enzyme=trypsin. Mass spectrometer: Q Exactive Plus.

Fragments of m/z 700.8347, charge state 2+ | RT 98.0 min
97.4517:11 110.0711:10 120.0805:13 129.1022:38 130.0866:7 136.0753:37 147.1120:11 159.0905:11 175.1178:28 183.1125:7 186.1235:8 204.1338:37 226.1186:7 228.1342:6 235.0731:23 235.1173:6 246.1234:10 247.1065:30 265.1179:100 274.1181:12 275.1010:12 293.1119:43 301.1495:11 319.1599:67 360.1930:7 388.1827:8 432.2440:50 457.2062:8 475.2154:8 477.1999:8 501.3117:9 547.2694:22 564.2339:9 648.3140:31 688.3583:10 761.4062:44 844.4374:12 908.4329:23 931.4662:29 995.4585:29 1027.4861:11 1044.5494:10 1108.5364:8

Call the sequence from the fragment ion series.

Precursor m/z 700.8347, charge 2+, neutral mass 1399.655 Da.

The y ladder begins at 19.018 (water plus a proton) and is read from the C-terminus:
y1 147.1120: +128.0942 = K
y2 204.1338: +57.0218 = G
y3 319.1599: +115.0261 = tentatively D
y4 432.2440: +113.0841 = L/I
y5 547.2694: +115.0254 = D
y6 648.3140: +101.0446 = T
y7 761.4062: +113.0922 = L/I
y8 908.4329: +147.0267 = M(+15.99)
y9 995.4585: +87.0256 = S
y10 1108.5364: +113.0779 = L/I
From the last y ion up to MH+: 292.13 = perhaps E + Y (order unknown)

From these steps alone: <gap 292.13>LSM(+15.99)LTDL<gap 115.0261>GK. Any L could be I.

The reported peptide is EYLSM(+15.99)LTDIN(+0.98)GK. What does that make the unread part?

292.13 Da is EY, whose residues add up to 292.106.
115.0261 Da is N(+0.98), whose residues add up to 115.027.
The whole peptide comes to 1399.654 Da, against 1399.655 measured.

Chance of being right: 99%
Identified fragments: 147.1120 y(1), 204.1338 y(2), 319.1599 y(3), 432.2440 y(4), 547.2694 y(5), 648.3140 y(6), 761.4062 y(7), 908.4329 y(8), 995.4585 y(9), 1108.5364 y(10), 293.1119 b(2), 129.1022 y(1)-H2O, 130.0866 y(1)-NH3, 186.1235 y(2)-H2O, 301.1495 y(3)-H2O, 844.4374 y(8)-CH4SO, 931.4662 y(9)-CH4SO, 1044.5494 y(10)-CH4SO, 275.1010 b(2)-H2O, 388.1827 b(3)-H2O, 475.2154 b(4)-H2O, 265.1179 a(2), 235.0731 SM(+15.99) internal, 477.1999 M(+15.99)LTD internal, 136.0753 immonium Y